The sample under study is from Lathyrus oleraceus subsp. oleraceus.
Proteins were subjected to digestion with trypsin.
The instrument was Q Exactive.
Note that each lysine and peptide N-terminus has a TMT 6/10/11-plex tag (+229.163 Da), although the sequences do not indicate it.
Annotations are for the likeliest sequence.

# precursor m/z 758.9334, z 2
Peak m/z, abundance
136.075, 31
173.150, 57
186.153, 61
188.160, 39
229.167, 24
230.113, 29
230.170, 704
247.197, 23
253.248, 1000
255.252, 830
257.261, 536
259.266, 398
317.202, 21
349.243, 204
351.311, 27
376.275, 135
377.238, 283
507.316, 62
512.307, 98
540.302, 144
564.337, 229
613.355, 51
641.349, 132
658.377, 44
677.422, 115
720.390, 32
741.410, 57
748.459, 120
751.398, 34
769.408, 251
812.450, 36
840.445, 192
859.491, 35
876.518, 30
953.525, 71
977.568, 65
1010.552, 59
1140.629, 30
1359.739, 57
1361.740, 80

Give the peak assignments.
136.075 immonium Y | 230.170 whole tag | 349.243 a1 | 376.275 y1 | 377.238 b1 | 507.316 y2 | 512.307 a2 | 540.302 b2 | 564.337 y3 | 613.355 a3 | 641.349 b3 | 677.422 y4 | 741.410 a4 | 748.459 y5 | 751.398 b4-18 | 769.408 b4 | 812.450 a5 | 840.445 b5 | 859.491 y6-17 | 876.518 y6 | 953.525 b6 | 977.568 y7 | 1010.552 b7 | 1140.629 y8

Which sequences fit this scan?
FYTQALGMK
Confidence in the match: 0.99
Runners-up: none